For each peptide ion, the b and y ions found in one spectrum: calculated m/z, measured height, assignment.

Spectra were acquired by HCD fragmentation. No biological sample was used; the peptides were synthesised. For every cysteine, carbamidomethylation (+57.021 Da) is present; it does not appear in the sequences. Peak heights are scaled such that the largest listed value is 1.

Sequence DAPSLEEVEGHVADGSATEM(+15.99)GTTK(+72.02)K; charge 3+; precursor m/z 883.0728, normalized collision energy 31
1905.89; 0.08 [y(18)]
1677.77; 0.05 [y(16)]
1664.74; 0.05 [b(17)]
1593.70; 0.02 [b(16)]
1483.69; 0.11 [y(14)]
1449.65; 0.06 [b(14)]
1384.63; 0.41 [y(13)]
1334.62; 0.01 [b(13)]
1313.59; 0.43 [y(12)]
1263.59; 0.17 [b(12)]
1231.07; 0.17 [y(23)(2+)]
1198.56; 0.43 [y(11)]
1182.55; 1.00 [y(22)(2+)]
1164.52; 0.10 [b(11)]
1141.54; 0.10 [y(10)]
1139.03; 0.30 [y(21)(2+)]
1082.49; 0.52 [y(20)(2+)]
1054.51; 0.23 [y(9)]
1027.46; 0.06 [b(10)]
1017.97; 0.27 [y(19)(2+)]
983.47; 0.49 [y(8)]
970.44; 0.03 [b(9)]
953.45; 0.57 [y(18)(2+)]
903.91; 0.06 [y(17)(2+)]
882.42; 0.21 [y(7)]
841.39; 0.11 [b(8)]
797.35; 0.14 [b(16)(2+)]
753.38; 0.55 [y(6)]
742.35; 0.11 [y(14)(2+)]
725.33; 0.04 [b(14)(2+)]
692.82; 0.01 [y(13)(2+)]
657.30; 0.06 [y(12)(2+)]
632.30; 0.27 [b(12)(2+)]
606.35; 0.76 [y(5)]
549.32; 0.04 [y(4)]
527.76; 0.02 [y(9)(2+)]
492.24; 0.07 [y(8)(2+)]
484.24; 0.13 [b(5)]
448.28; 0.45 [y(3)]
371.16; 0.31 [b(4)]
347.23; 0.25 [y(2)]
284.12; 0.28 [b(3)]
187.07; 0.61 [b(2)]
147.11; 0.62 [y(1)]

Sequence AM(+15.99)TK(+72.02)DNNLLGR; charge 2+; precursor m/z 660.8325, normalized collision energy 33
1102.59; 0.47 [y(9)]
1001.54; 0.31 [y(8)]
801.42; 0.34 [y(7)]
686.39; 0.25 [y(6)]
458.31; 0.12 [y(4)]
401.21; 0.07 [y(7)(2+)]
345.22; 0.15 [y(3)]
232.14; 0.32 [y(2)]
219.08; 0.10 [b(2)]
175.12; 1.00 [y(1)]

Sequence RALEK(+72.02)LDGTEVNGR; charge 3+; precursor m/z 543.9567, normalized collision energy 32
1056.57; 0.02 [b(9)]
960.47; 0.12 [y(9)]
955.52; 0.04 [b(8)]
898.50; 0.49 [b(7)]
847.39; 0.73 [y(8)]
783.47; 0.35 [b(6)]
732.36; 0.47 [y(7)]
675.34; 0.11 [y(6)]
670.39; 1.00 [b(5)]
593.31; 0.21 [b(10)(2+)]
574.29; 0.46 [y(5)]
528.79; 0.07 [b(9)(2+)]
470.27; 0.63 [b(4)]
449.75; 0.02 [b(7)(2+)]
445.25; 0.58 [y(4)]
424.20; 0.13 [y(8)(2+)]
346.18; 0.52 [y(3)]
341.23; 0.19 [b(3)]
338.17; 0.03 [y(6)(2+)]
335.70; 0.38 [b(5)(2+)]
287.65; 0.10 [y(5)(2+)]
232.14; 0.24 [y(2)]
175.12; 0.87 [y(1)]

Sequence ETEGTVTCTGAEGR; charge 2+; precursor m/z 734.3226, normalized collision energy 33
1237.55; 0.14 [y(12)]
1108.51; 0.35 [y(11)]
1051.48; 0.17 [y(10)]
950.44; 0.51 [y(9)]
851.37; 1.00 [y(8)]
750.32; 0.35 [y(7)]
590.29; 0.17 [y(6)]
518.21; 0.02 [b(5)]
489.24; 0.17 [y(5)]
432.22; 0.03 [y(4)]
417.16; 0.02 [b(4)]
361.18; 0.04 [y(3)]
360.14; 0.02 [b(3)]
232.14; 0.13 [y(2)]
231.10; 0.09 [b(2)]
175.12; 0.11 [y(1)]

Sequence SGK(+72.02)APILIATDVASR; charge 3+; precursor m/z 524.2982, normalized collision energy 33
945.54; 0.11 [y(9)]
832.45; 0.33 [y(8)]
739.43; 0.77 [b(7)]
719.37; 1.00 [y(7)]
648.33; 0.72 [y(6)]
626.35; 0.44 [b(6)]
547.28; 0.46 [y(5)]
513.27; 0.12 [b(5)]
432.26; 0.65 [y(4)]
416.21; 0.33 [b(4)]
370.22; 0.06 [b(7)(2+)]
345.18; 0.34 [b(3)]
333.19; 0.20 [y(3)]
262.15; 0.07 [y(2)]
175.12; 0.50 [y(1)]
173.09; 0.07 [b(3)(2+)]